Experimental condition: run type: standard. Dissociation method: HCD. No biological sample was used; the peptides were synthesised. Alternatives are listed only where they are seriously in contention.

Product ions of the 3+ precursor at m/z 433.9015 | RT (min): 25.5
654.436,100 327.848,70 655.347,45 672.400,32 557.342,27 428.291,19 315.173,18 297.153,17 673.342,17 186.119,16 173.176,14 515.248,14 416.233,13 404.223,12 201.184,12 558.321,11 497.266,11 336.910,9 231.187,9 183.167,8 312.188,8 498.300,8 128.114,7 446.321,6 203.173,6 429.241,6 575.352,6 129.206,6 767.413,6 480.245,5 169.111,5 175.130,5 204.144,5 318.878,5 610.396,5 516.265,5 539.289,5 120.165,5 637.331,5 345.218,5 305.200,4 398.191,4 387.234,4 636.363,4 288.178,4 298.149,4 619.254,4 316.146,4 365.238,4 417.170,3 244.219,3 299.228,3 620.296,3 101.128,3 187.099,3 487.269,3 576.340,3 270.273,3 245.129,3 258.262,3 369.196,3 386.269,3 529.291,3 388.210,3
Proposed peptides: {"VTEGQIPETGLR": "weak, 60%", "another sequence or form": "weak, 40%"}
Precursor neutral mass: 1298.683 Da
Peak identities: 345.218 = y3+, 429.241 = y4-NH3+, 515.248 = b5+, 655.347 = y6-NH3+